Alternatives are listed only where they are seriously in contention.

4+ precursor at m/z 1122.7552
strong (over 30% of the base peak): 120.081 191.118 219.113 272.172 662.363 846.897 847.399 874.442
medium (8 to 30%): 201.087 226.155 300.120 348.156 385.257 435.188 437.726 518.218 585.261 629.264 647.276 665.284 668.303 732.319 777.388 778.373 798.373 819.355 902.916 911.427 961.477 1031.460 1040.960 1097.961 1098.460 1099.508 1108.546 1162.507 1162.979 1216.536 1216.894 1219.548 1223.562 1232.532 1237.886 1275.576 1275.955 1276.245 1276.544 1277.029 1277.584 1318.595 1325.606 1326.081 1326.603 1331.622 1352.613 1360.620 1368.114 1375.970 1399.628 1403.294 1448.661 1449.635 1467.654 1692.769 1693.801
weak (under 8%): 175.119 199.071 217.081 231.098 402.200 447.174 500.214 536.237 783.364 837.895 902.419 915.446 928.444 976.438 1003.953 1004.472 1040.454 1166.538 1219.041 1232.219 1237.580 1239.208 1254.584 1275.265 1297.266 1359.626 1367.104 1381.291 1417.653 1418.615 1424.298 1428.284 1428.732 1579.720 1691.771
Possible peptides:
1. FAESTEISELSHNFVM(ox)VNLEDEEEPKDEDFSPDGGYIPR | 0.99
Molecular formula: C195H287N47O73S; Calculated monoisotopic mass: 4486.9911 Da; Mass error: +0.1 ppm; Cleavages seen: 28 of 38; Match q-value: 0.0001; From protein: Thioredoxin domain-containing protein 12 (TXNDC12, O95881); Residues whose order the peaks leave open: F1-A2, S8-H12, N13-F14, V17-N18, G34-Y36
Fragment assignments: 120.081 Imm-F, 175.119 y1, 191.118 a2, 199.071 int(ES-H2O), 201.087 int(AE), 217.081 int(ES), 219.113 b2, 226.155 int(PK), 231.098 int(TE), 272.172 y2, 300.120 int(SPD), 348.156 b3, 385.257 y3, 435.188 b4, 437.726 y8^2, 447.174 int(ESTE), 518.218 b5-H2O, 536.237 b5, 647.276 b6-H2O, 662.363 y6, 665.284 b6, 668.303 y12-NH3^2, 732.319 y19^3, 777.388 y7, 778.373 b7, 798.373 y14^2, 837.895 b15-NH3^2, 846.897 y15^2, 847.399 y15^2 iso1, 874.442 y8, 902.419 y16-H2O^2, 902.916 y16-NH3^2, 911.427 y16^2, 961.477 y9, 976.438 b9-H2O, 1031.460 y18-H2O^2, 1040.454 y18^2, 1040.960 y18^2 iso1, 1097.961 y19^2, 1098.460 y19^2 iso1, 1108.546 y10, 1162.507 y20^2, 1219.041 y21^2, 1219.548 y21^2 iso1, 1223.562 y11, 1237.886 b32^3, 1275.265 y33^3, 1325.606 y23^2, 1331.622 b12, 1352.613 y12, 1448.661 y25^2, 1449.635 y13-H2O, 1467.654 y13, 1691.771 b15, 1692.769 y15

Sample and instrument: Sample source (organism): Homo sapiens. Experimental condition: strain: HEK293T; material: cells; genotype: 3x-FLAG-viperin overexpression; treatment: anti-FLAG pull-down; extract: anti-FLAG immunoprecipitation. The proteins underwent trypsin digestion. The peptide ions were fragmented by HCD; the mass spectrometer was Orbitrap Fusion.